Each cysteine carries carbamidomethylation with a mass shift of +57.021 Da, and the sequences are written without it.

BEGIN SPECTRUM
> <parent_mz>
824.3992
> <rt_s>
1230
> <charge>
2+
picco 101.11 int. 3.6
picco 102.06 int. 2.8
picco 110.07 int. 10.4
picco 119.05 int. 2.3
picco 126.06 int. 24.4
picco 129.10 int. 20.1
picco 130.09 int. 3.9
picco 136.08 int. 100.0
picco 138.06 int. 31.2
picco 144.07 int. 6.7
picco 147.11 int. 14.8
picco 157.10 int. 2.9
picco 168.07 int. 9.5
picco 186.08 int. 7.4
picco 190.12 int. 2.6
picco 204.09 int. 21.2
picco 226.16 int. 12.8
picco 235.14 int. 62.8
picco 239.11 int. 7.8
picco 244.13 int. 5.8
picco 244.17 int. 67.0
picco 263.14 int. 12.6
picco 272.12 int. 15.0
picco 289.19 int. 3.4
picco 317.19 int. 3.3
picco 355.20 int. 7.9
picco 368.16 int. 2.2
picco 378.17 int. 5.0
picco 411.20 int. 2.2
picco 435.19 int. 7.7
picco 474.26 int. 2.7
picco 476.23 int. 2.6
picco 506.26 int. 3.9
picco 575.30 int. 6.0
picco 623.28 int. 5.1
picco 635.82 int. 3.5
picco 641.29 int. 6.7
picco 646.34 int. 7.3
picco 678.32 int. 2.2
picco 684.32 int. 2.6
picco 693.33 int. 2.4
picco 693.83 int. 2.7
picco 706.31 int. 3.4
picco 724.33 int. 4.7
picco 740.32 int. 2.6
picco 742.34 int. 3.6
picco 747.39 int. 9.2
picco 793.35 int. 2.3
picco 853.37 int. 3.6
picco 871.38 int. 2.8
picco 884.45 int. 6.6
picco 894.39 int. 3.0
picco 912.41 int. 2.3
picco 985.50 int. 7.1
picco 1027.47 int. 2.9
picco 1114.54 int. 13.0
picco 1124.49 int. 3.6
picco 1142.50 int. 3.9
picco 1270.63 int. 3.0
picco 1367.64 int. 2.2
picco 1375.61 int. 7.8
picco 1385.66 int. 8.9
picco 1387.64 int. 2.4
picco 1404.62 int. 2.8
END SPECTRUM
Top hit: YVDGVETHTATTEPK - almost certain, 99%
Formula: C71H110N18O27
Monoisotopic mass: 1646.7788 Da
Share of listed intensity explained: 71%
Observed mass: 1646.784 Da
Order not shown by the fragments: Y1-V2, T12-E13
Fragment ions: 101.11: imm K, 102.06: imm E, 110.07: imm H, 129.10: y1-H2O, 130.09: y1-NH3, 136.08: imm Y, 147.11: y1, 157.10: internal-GV, 226.16: y2-H2O, 235.14: a2, 239.11: internal-TH, 244.17: y2, 263.14: b2, 272.12: internal-VDG, 355.20: y3-H2O, 368.16: internal-ETH, 378.17: b3, 411.20: internal-THTA, 435.19: b4, 474.26: y4, 575.30: y5, 635.82: y12++, 646.34: y6, 684.32: y13-H2O++, 693.33: y13++, 693.83: y13++ M+1, 742.34: b14-H2O++, 747.39: y7, 884.45: y8, 985.50: y9, 1114.54: y10, 1270.63: y12, 1367.64: y13-H2O, 1385.66: y13, 1404.62: b13

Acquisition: Sample species: Equus caballus. Conditions of this sample: material: synovial fluid; extract: native (no depletion). The protein sample was treated with trypsin for digestion. The data come from Q Exactive.